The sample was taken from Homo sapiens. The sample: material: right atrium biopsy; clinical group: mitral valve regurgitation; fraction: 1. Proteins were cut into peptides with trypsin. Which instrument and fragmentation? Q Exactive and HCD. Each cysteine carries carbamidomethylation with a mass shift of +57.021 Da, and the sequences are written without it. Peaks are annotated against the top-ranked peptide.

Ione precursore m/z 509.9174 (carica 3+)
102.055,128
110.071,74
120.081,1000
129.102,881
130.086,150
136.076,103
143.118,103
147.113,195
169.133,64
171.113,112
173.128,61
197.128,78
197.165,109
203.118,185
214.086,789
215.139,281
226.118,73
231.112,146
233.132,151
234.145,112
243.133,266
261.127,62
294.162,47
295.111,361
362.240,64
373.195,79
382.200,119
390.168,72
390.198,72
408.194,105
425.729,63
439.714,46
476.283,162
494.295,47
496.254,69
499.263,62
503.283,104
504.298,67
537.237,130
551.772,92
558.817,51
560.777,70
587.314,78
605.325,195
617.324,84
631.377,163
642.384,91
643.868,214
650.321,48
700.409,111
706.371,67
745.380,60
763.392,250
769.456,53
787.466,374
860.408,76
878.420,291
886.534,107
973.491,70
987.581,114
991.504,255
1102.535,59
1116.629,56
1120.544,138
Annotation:
mz,ion
147.113,y1 +K
234.145,y2 +S
362.240,y3 +K
476.283,y4 +N
605.325,y5 +E
706.371,y6 +T
763.392,y7 +G
382.200,y7^2+
878.420,y8 +D
439.714,y8^2+
991.504,y9 +L
496.254,y9^2+
1120.544,y10 +E
560.777,y10^2+
617.324,y11^2+ +I
295.111,b2 +FM(ox)
408.194,b3 +I
537.237,b4 +E
650.321,b5 +L
129.102,y1-H2O
130.086,y1-NH3
587.314,y5-H2O
294.162,y5-H2O^2+
745.380,y7-H2O
373.195,y7-H2O^2+
860.408,y8-H2O
973.491,y9-H2O
1102.535,y10-H2O
551.772,y10-H2O^2+
231.112,b2-CH4SO
215.139,internal IE-CO
233.132,internal M(ox)I-CO
243.133,internal IE
261.127,internal M(ox)I
390.168,internal M(ox)IE
102.055,imm. E
120.081,imm. F
Best match: FM(ox)IELDGTENKSK
Match confidence: 99%
Alternative assignments: none
Modified residues: oxidation on M2; Formula: C65H106N16O24S; Monoisotopic mass: 1526.7287 Da; Precursor mass error: +1.1 ppm; Intensity explained: 65%; Backbone bonds with an ion: 11 of 12; Measured neutral mass: 1526.730 Da; Residues whose order the peaks leave open: F1-M2
Probable second peptide in the scan: KIGLETVGVKINEK (3+, m/z 509.98): y3 390.198, y4 503.283, y5 631.377, b6 642.384, y7 787.466, y8 886.534, y9 987.581, y10 1116.629